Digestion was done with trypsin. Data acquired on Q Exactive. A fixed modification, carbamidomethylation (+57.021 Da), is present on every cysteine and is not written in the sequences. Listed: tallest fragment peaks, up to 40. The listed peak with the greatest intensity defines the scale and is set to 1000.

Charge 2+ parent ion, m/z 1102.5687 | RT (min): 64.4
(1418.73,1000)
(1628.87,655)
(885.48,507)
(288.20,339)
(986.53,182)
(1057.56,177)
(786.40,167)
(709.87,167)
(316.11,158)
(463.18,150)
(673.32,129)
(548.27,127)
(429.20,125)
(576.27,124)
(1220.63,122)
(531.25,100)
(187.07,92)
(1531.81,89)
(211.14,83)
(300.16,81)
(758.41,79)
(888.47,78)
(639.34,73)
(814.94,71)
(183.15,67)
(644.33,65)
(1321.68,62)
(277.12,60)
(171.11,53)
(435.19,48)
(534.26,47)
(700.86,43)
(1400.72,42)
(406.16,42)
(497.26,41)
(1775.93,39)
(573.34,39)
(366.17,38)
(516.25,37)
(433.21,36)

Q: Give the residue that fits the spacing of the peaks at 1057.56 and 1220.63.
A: Measured gap 163.07 versus residue mass 163.06: a match to tyrosine (Y).

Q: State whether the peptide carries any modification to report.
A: No, none to report.

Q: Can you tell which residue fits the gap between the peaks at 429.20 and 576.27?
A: A residue mass of 147.07, that of phenylalanine (F), matches the observed gap of 147.07.

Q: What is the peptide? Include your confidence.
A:
1) IGEEFPLPTYATPGSAGLDLR: near certain

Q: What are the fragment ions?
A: y14 (1418.73); y16 (1628.87); y9 (885.48); y2 (288.20); y10 (986.53); y11 (1057.56); b7 (786.40); y14++ (709.87); int GEE (316.11); int GEEF (463.18); b6 (673.32); a5 (548.27); b4 (429.20); b5 (576.27); y12 (1220.63); int GE (187.07); y15 (1531.81); int PL (211.14); b3 (300.16); a7 (758.41); y17++ (888.47); y16++ (814.94); int PL-CO (183.15); y13 (1321.68); int EF (277.12); b2 (171.11); int PTYAT (534.26); y14-H2O++ (700.86); y14-H2O (1400.72); int EEF (406.16); y17 (1775.93); y5 (573.34); int PTYA (433.21)

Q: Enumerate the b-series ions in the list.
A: b2, b3, b4, b5, b6 and b7.

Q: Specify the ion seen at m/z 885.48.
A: The ion y9 accounts for m/z 885.48: the last 9 residues (PGSAGLDLR), charge 1+.